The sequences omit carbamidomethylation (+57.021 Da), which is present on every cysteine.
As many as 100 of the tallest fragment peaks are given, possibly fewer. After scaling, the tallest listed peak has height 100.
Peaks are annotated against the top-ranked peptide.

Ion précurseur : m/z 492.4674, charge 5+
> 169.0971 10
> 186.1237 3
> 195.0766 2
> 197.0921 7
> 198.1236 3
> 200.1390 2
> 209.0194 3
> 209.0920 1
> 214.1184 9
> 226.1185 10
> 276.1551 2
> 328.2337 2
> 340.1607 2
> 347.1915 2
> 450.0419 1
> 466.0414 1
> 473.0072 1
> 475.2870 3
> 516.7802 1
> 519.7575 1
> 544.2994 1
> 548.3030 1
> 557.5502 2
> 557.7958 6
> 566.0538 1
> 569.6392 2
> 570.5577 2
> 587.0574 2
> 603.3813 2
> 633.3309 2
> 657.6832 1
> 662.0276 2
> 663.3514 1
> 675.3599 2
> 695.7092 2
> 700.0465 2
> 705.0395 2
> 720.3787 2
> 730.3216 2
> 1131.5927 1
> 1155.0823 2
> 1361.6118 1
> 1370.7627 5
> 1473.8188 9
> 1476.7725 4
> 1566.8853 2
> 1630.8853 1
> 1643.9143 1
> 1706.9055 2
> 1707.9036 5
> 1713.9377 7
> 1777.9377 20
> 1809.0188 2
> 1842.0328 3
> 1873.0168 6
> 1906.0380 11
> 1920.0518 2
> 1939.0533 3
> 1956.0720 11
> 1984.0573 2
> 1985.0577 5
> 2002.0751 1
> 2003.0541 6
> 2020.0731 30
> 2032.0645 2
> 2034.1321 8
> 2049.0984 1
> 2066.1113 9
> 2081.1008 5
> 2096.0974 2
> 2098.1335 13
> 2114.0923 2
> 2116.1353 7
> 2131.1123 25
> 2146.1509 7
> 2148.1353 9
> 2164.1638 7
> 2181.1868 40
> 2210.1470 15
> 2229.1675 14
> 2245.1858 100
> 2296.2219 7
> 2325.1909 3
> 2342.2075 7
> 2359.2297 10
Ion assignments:
276.1551,y2
347.1915,y3
475.2870,y4
603.3813,y5
519.7575,y8^2+
1706.9055,y14
569.6392,y14^3+
1777.9377,y15
1906.0380,y16
2020.0731,y17
2148.1353,y18
2245.1858,y19
2359.2297,y20
214.1184,b2
1713.9377,y15-CH4SO
1842.0328,y16-CH4SO
1956.0720,y17-CH4SO
2002.0751,y17-H2O
2003.0541,y17-NH3
2131.1123,y18-NH3
2181.1868,y19-CH4SO
2342.2075,y20-NH3
197.0921,b2-NH3
663.3514,b6-H2O
186.1237,a2
198.1236,internal PQ-CO
200.1390,internal KA
226.1185,internal PQ
328.2337,internal KKA
340.1607,internal NPQ
Candidate: VNPQNKAARLQISM[Oxidation]CQKKAKE
Confidence: confident
PTMs: oxidation on M14 | Monoisotopic mass: 2457.2944 Da | Precursor mass error: +2.5 ppm | Protein match: Peptidyl-prolyl cis-trans isomerase FKBP5 (FKBP5, Q13451) | Observed mass: 2457.301 Da | Residues whose order the peaks leave open: A8-S13, M14-Q16, K20-E21

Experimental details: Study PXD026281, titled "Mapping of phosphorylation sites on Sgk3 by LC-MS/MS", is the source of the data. The material is from Homo sapiens. The study maps phosphorylation sites on recombinant human Sgk3 kinase purified from two expression hosts, insect Sf9 cells and human HEK 293T cells, to check stimulation loop, turn motif and hydrophobic motif phosphorylation. Each purified protein was digested with GluC and analysed by LC-MS/MS. The sample: strain: HEK 293T cells (expression host); material: purified recombinant Sgk3 protein; extract: GluC digest. Proteolytic enzyme: Glu-C. Spectrometer: Q Exactive. Charge deconvolution was applied to those fragments whose charge was readable.